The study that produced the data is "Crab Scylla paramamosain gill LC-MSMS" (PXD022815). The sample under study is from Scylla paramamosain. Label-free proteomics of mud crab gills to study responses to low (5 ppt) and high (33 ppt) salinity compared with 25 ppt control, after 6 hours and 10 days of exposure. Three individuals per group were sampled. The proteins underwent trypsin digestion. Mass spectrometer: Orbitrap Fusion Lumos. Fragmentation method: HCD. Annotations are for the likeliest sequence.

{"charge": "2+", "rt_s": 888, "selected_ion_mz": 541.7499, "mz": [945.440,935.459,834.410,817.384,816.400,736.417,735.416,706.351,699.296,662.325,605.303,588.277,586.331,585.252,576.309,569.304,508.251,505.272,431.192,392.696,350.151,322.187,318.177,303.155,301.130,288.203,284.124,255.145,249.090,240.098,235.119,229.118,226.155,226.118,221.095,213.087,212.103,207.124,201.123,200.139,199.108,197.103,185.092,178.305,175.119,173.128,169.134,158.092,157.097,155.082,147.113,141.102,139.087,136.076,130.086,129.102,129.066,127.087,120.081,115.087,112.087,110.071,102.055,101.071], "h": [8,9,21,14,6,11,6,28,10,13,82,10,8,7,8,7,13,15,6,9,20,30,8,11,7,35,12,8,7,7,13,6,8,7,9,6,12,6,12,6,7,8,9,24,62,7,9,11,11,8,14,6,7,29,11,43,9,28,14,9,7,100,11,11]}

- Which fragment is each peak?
  175.119 = y1 +R, 322.187 = y2 +F, 508.251 = y4 +GE, 605.303 = y5 +P, 303.155 = y5++, 706.351 = y6 +T, 834.410 = y7 +Q, 935.459 = y8 +T, 249.090 = b2 +M[+15.9949]T, 158.092 = y1-NH3, 588.277 = y5-NH3, 816.400 = y7-H2O, 817.384 = y7-NH3, 185.092 = b2-CH4SO, 221.095 = a2, 284.124 = PGE internal, 431.192 = PGEF internal, 101.071 = imm Q, 102.055 = imm E, 112.087 = imm R-NH3, 120.081 = imm F

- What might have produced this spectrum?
  M[+15.9949]TQTPGEFR
Probability correct: 99%

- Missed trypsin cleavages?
  No missed sites.

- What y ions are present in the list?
  y1, y2, y4, y5, y6, y7 and y8.